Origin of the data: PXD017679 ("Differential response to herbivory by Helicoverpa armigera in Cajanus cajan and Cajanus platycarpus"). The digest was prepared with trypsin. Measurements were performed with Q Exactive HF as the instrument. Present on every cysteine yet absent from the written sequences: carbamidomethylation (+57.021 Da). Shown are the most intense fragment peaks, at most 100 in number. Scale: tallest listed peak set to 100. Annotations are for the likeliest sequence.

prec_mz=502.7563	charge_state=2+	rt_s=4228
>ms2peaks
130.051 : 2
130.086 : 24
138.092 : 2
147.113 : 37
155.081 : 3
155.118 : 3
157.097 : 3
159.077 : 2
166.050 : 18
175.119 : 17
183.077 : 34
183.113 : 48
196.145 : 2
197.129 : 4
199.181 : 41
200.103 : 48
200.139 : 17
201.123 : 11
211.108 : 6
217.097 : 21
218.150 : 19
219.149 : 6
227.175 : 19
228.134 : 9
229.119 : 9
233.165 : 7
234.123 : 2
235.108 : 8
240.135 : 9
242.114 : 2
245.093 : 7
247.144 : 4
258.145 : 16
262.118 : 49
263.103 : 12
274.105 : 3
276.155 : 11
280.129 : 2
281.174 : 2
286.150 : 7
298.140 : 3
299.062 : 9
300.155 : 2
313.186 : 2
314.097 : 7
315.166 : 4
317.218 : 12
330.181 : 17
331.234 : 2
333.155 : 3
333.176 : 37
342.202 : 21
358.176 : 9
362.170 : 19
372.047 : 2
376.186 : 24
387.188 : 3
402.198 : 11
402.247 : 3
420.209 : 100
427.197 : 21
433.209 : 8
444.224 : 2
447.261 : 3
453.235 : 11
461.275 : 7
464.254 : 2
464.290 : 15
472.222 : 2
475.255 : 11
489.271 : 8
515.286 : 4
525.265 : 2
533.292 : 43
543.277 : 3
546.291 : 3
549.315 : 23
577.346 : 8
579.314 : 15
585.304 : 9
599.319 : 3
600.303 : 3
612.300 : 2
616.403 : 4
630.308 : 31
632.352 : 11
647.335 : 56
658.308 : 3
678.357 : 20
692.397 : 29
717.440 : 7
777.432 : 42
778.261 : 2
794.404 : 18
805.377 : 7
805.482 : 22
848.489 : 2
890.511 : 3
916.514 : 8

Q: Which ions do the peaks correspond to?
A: {"y1-NH3": 130.09, "y1": 147.11, "a2": 183.11, "b2": 211.11, "y2-H2O": 258.15, "int(SGE)": 274.11, "y2": 276.16, "y3-H2O": 315.17, "a3": 330.18, "y3": 333.18, "b3": 358.18, "int(ISGE)": 387.19, "y4-H2O": 402.20, "y4": 420.21, "a4": 444.22, "b4": 472.22, "y5-H2O": 515.29, "y5": 533.29, "b5": 585.30, "y6-NH3": 630.31, "y6": 647.34, "y7": 794.40}

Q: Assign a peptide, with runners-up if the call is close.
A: [Gln->pyro-Glu]-QVFNISGEK, probability 0.99

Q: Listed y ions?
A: y1, y2, y3, y4, y5, y6 and y7.

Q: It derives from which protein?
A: NAD-dependent epimerase/dehydratase domain-containing protein (KK1_010573, A0A151TWC4), residues 270 to 278.